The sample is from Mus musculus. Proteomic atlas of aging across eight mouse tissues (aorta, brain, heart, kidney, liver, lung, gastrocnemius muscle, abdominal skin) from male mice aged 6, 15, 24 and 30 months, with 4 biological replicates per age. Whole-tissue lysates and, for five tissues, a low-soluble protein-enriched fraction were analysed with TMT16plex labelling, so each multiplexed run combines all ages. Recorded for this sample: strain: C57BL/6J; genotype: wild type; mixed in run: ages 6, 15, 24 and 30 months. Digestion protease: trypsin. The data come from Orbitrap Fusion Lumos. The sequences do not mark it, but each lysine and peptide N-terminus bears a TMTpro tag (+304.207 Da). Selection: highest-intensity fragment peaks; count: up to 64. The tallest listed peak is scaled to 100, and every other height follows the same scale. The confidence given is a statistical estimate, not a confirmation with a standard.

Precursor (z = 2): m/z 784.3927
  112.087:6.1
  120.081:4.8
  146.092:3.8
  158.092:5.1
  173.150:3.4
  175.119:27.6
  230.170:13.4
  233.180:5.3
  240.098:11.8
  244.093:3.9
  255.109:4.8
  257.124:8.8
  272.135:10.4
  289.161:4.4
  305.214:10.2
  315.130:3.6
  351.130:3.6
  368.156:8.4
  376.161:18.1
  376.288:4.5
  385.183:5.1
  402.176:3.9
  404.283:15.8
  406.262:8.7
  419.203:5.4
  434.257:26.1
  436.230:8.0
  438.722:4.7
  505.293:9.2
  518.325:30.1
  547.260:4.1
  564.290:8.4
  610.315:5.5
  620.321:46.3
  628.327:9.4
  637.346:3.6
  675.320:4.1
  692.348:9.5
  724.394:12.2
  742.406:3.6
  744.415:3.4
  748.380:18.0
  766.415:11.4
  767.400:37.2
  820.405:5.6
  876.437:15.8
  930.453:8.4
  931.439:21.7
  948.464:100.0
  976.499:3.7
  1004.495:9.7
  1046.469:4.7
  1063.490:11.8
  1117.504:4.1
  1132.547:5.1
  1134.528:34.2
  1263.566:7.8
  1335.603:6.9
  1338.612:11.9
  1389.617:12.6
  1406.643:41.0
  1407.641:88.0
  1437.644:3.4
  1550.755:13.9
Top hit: EAN[Deamidated]QQQQFNR
Probability: 99%
Mods: deamidation on N3; Formula: C59[13C]7H103N19[15N]2O23; Calculated mass: 1566.7711 Da; Precursor error: -0.2 ppm; Matched intensity: 52%; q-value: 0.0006; Taxon: Mus musculus; Neutral mass: 1566.771 Da
Annotation: 112.087 -> imm R-NH3; 120.081 -> imm F; 158.092 -> y1-NH3; 175.119 -> y1; 244.093 -> internal N[Deamidated]Q; 257.124 -> internal QQ; 272.135 -> y2-NH3; 289.161 -> y2; 305.214 -> tag ion; 315.130 -> internal AN[Deamidated]Q; 385.183 -> internal QQQ; 406.262 -> a1; 419.203 -> y3-NH3; 434.257 -> b1; 436.230 -> y3; 505.293 -> b2; 547.260 -> y4-NH3; 564.290 -> y4; 620.321 -> b3; 675.320 -> y5-NH3; 692.348 -> y5; 748.380 -> b4; 820.405 -> y6; 876.437 -> b5; 931.439 -> y7-NH3; 948.464 -> y7; 976.499 -> a6; 1004.495 -> b6; 1046.469 -> y8-NH3; 1063.490 -> y8; 1117.504 -> y9-NH3; 1132.547 -> b7; 1134.528 -> y9